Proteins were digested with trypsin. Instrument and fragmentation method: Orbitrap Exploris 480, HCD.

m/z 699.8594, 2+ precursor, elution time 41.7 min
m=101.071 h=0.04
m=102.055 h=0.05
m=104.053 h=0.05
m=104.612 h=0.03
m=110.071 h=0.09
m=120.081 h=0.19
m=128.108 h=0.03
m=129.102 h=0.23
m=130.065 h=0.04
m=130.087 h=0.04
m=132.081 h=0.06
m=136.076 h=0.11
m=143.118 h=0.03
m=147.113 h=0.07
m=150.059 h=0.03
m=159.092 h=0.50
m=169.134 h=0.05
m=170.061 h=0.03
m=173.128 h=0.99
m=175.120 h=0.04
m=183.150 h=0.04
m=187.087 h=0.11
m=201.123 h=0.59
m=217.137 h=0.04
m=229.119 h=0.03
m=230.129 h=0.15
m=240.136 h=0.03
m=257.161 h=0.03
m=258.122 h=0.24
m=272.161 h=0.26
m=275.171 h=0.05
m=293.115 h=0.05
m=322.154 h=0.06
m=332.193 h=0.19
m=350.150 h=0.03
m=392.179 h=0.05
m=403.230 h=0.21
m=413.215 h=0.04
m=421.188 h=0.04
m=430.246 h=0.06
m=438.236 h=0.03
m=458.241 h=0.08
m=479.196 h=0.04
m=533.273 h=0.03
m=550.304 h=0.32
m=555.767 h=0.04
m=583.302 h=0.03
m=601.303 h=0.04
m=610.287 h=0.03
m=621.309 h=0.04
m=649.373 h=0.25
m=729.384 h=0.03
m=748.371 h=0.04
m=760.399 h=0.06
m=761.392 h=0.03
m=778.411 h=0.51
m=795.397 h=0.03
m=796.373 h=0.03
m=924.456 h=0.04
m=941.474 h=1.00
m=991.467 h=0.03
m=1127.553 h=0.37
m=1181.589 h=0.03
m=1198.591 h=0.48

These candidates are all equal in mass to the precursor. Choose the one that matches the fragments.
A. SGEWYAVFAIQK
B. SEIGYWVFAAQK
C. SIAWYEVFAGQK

C

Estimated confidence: near certain, 99%
Marked peaks: imm Q = 101.07; imm E = 102.06; imm F = 120.08; y1-H2O = 129.10; y1-NH3 = 130.09; imm Y = 136.08; y1 = 147.11; imm W = 159.09; a2 = 173.13; b2 = 201.12; int(EV) = 229.12; int(AW-CO) = 230.13; y2-H2O = 257.16; int(AW) = 258.12; b3 = 272.16; y2 = 275.17; int(YE) = 293.12; int(WY-CO) = 322.15; y3 = 332.19; int(WY) = 350.15; y4 = 403.23; int(AWY) = 421.19; a4 = 430.25; b4 = 458.24; int(WYE) = 479.20; y5-NH3 = 533.27; y5 = 550.30; y9-NH3++ = 555.77; b5 = 621.31; y6 = 649.37; y7-H2O = 760.40; y7 = 778.41; y8-NH3 = 924.46; y8 = 941.47; y9 = 1127.55; y10 = 1198.59